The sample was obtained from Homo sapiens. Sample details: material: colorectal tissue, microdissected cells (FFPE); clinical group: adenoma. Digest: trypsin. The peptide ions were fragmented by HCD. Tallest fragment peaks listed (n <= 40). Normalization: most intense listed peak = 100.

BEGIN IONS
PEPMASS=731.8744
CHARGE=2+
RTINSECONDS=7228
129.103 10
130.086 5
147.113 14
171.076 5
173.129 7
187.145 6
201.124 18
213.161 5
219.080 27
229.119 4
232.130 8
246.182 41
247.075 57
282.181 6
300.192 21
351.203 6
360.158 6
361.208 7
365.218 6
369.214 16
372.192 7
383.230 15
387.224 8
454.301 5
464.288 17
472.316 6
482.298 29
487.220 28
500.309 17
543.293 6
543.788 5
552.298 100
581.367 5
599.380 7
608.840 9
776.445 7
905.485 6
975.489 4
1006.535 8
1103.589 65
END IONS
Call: DMIPTEMQRLTK (99%)
Mods: none; Molecular formula: C61H107N17O20S2; Backbone bonds with an ion: 6 of 11; Source protein: Rho guanine nucleotide exchange factor 1 (ARHGEF1, Q92888); Species: Homo sapiens; Precursor neutral mass: 1461.734 Da; Order not fixed by the main ion series: D1-M2, M7-T11
Ions assigned: 552.298 = y9++, 1103.589 = y9, 247.075 = b2, 219.080 = a2, 147.113 = y1, 129.103 = y1-H2O, 608.840 = y10++, 1006.535 = y8, 776.445 = y6, 543.293 = y9-H2O++, 905.485 = y7, 360.158 = b3, 130.086 = y1-NH3, 543.788 = y9-NH3++